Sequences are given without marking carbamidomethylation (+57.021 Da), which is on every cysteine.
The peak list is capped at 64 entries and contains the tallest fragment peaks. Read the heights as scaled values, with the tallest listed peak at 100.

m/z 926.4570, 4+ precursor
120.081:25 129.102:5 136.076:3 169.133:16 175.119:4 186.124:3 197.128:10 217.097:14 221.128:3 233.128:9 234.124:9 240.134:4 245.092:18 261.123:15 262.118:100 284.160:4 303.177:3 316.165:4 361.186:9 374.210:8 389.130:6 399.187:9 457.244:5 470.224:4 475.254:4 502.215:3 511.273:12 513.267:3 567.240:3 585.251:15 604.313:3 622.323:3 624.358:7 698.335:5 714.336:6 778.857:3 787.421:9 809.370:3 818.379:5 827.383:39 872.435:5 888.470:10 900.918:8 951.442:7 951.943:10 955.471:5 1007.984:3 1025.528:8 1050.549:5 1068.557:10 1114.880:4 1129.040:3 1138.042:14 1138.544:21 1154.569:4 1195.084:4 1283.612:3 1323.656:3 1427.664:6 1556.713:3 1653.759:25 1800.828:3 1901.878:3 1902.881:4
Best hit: FNVPVSDADIEKLPYITFPEGSEEHTYLHAQR, almost certain, 99%
Formula: C168H248N42O53
Theoretical neutral mass: 3701.8002 Da
Bonds covered: 19 of 31
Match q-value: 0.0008
Protein match: Pyruvate dehydrogenase E1 component (aceE, P0AFG9)
Location: 425-456
Taxon: Escherichia coli
Measured neutral mass: 3701.799 Da
Explained peaks:
175.119: y1
303.177: y2
374.210: y3
511.273: y4
624.358: y5
787.421: y6
888.470: y7
1025.528: y8
513.267: y8^2
1154.569: y9
1283.612: y10
1427.664: y12
714.336: y12^2
1556.713: y13
778.857: y13^2
1653.759: y14
827.383: y14^2
1800.828: y15
900.918: y15^2
1901.878: y16
951.442: y16^2
1007.984: y17^2
1138.042: y19^2
1114.880: y29^3
262.118: b2
361.186: b3
818.379: y14-H2O^2
1129.040: y19-H2O^2
245.092: b2-NH3
234.124: a2
169.133: int. VP-CO
197.128: int. VP
233.128: int. PY-CO
261.123: int. PY
284.160: int. PVS
389.130: int. SDAD
399.187: int. PVSD
470.224: int. PVSDA
475.254: int. PYIT
585.251: int. PVSDAD
622.323: int. PYITF
120.081: imm. F
136.076: imm. Y
951.943: y16^2 iso1
1138.544: y19^2 iso1
1902.881: y16 iso1

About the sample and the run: The material is from Escherichia coli. Photo-leucine labelled E. coli UV-crosslinked in cells; membrane enrichment, SDS-PAGE in-gel trypsin digestion, SCX then SEC fractionation; C18 nanoLC on Orbitrap Fusion Lumos, DDA, decision-tree HCD, Orbitrap MS2. Conditions of this sample: run type: fraction series; strain: K12; material: cells; treatment: photo-leucine labelling and in-cell UV crosslinking; dose: 0.75 mM photo-leucine; time: 22 h growth; medium: M9 minimal medium with 0.2% glucose; extract: membrane fraction, crosslinked peptides enriched by SCX and SEC; fraction: SCX20_SEC6. Peptides were produced with trypsin as the protease. Instrument used: Orbitrap Fusion Lumos.